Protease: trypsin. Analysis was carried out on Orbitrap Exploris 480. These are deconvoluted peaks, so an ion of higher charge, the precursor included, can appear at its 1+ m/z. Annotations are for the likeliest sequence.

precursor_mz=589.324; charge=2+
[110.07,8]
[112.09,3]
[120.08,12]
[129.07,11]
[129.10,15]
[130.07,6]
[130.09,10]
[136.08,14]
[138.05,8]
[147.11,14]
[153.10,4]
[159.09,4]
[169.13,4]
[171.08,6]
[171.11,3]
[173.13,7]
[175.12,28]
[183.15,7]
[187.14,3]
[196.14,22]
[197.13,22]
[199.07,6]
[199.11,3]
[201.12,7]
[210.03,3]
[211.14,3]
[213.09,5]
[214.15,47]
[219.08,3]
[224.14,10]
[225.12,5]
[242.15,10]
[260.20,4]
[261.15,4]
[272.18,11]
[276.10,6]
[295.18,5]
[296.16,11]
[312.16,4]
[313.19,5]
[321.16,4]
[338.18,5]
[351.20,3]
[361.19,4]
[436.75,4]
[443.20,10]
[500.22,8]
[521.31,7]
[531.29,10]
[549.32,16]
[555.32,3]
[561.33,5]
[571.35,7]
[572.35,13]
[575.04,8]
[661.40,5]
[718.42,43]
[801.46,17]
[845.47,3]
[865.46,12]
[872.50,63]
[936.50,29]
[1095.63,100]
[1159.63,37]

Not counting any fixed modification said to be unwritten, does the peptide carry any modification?
Yes. Reportable: oxidation on M4.

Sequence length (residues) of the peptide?
It has 10 residues.

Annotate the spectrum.
R-NH3 immonium = 112.09; Y immonium = 136.08; y(1) = 175.12; a(2) = 214.15; b(2)-H2O = 224.14; b(2)-NH3 = 225.12; b(2) = 242.15; internal AM[+15.9949]G = 276.10; b(3)-H2O = 295.18; b(3)-NH3 = 296.16; b(3) = 313.19; y(2)-NH3 = 321.16; y(2) = 338.18; y(6)-NH3^2 = 351.20; b(4)-NH3 = 443.20; b(5)-NH3 = 500.22; y(4)-NH3 = 531.29; y(5) = 661.40; y(6) = 718.42; y(7)-CH4SO = 801.46; y(7) = 865.46; y(8)-CH4SO = 872.50; y(8) = 936.50

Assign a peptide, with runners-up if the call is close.
QIAM[+15.9949]GIPLYR
Chance of being right: 0.99

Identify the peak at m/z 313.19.
Peak at m/z 313.19, assigned b(3): the first 3 residues (QIA), charge 1+.

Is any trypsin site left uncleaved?
No, none.